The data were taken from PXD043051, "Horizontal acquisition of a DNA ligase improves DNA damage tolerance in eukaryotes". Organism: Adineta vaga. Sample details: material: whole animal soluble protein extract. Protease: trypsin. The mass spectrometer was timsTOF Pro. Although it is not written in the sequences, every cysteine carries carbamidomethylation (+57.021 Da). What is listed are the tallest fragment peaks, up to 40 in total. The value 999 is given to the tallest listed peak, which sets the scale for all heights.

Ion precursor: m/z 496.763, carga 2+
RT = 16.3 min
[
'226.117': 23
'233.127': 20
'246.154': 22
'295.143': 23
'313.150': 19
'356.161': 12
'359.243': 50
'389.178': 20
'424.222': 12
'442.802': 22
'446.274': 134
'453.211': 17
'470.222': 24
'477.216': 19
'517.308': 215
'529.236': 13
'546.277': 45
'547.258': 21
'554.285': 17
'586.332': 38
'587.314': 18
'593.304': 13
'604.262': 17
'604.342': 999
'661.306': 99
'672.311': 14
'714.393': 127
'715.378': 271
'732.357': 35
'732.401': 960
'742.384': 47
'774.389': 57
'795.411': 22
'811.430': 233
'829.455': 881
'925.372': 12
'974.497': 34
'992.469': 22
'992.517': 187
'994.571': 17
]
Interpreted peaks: y_2 +AR 246.154, y_3 +L 359.243, y_4 +S 446.274, y_5 +A 517.308, y_6 +S 604.342, y_7 +Q 732.401, y_8 +P 829.455, b_3 +YPQ 389.178, b_5 +SA 547.258, y_6-H2O 586.332, y_6-NH3 587.314, y_7-H2O 714.393, y_7-NH3 715.378, y_8-H2O 811.430, b_5-H2O 529.236, a_2 233.127, prec 992.517, internal PQ 226.117, internal PQS 313.150
Proposed peptides:
#1 YPQSASLAR - 99%
Explained intensity: 88%
Bond coverage: 7 of 8
From protein: Uncharacterized protein (XAT740_LOCUS37868, A0A815QX48)
Position in protein: 64-72
Measured neutral mass: 991.511 Da